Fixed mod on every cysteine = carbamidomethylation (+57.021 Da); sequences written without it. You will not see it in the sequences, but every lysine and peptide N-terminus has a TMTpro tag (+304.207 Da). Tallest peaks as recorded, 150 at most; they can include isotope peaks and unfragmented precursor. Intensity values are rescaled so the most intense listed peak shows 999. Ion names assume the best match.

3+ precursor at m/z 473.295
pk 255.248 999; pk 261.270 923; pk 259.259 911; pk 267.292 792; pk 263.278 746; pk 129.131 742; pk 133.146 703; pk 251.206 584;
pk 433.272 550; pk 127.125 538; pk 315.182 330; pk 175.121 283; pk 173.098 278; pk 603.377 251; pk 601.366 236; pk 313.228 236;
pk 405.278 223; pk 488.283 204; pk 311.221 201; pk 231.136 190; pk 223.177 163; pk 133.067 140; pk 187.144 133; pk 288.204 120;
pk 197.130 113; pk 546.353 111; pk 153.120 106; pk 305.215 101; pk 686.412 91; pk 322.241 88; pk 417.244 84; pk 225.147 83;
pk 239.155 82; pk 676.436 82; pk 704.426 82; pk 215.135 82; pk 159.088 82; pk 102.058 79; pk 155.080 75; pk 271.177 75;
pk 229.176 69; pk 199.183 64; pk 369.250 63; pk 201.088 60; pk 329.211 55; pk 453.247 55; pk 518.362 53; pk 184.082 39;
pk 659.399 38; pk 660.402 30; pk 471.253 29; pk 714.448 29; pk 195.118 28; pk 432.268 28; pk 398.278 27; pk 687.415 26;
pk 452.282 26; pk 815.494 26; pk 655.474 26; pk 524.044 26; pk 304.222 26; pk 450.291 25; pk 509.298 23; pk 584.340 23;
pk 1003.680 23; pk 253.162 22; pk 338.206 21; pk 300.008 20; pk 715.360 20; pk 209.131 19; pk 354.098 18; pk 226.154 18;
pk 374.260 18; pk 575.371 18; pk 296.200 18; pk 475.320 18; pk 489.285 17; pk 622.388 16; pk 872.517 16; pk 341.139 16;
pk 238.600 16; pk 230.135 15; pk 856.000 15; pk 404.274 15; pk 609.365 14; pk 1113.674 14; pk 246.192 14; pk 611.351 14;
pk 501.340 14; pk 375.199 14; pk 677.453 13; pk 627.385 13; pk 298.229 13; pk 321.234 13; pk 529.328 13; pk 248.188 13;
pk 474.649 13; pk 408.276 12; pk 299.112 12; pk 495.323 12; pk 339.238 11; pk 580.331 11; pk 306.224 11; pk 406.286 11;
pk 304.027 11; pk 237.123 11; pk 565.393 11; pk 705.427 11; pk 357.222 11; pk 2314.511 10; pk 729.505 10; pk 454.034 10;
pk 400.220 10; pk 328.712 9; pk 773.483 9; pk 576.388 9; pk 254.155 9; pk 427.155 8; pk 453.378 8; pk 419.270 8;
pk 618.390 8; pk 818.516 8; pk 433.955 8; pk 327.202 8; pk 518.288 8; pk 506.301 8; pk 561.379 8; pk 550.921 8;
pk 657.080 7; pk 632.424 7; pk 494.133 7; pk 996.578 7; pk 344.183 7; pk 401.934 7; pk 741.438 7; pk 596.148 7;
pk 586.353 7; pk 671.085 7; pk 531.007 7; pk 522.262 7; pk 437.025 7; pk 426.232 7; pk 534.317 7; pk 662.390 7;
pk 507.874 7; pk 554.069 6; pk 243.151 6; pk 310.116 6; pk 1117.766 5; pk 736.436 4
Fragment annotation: 127.125: reporter ion; 129.131: reporter ion; 133.146: reporter ion; 175.121: y1; 271.177: y2-NH3; 288.204: y2; 305.215: whole tag; 400.220: y3-NH3; 405.278: a1; 417.244: y3; 433.272: b1; 471.253: y4-NH3; 488.283: y4; 489.285: y4 iso1; 518.362: a2; 529.328: b2-NH3; 546.353: b2; 584.340: y5-NH3; 586.353: b3-NH3; 601.366: y5; 603.377: b3; 686.412: b4-H2O; 687.415: b4-H2O iso1; 704.426: b4; 705.427: b4 iso1; 714.448: y6; 815.494: y7; 872.517: y8
Suggested sequence: QIGTLLAELR [very high]
PTMs: only the fixed ones | Molecular formula: C57[13C]7H113N15[15N]2O18 | Share of listed intensity explained: 34% | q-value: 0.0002 | Neutral mass: 1416.863 Da

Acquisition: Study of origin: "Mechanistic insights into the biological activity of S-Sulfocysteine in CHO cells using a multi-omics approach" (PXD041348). Sample from Cricetulus griseus. Sample conditions: run type: fraction series; strain: CHO-K1 GS; material: cells; extract: tryptic peptides, high pH reversed-phase fraction; fraction: fraction 3. Digestion of the proteins employed trypsin. The instrument was timsTOF Pro.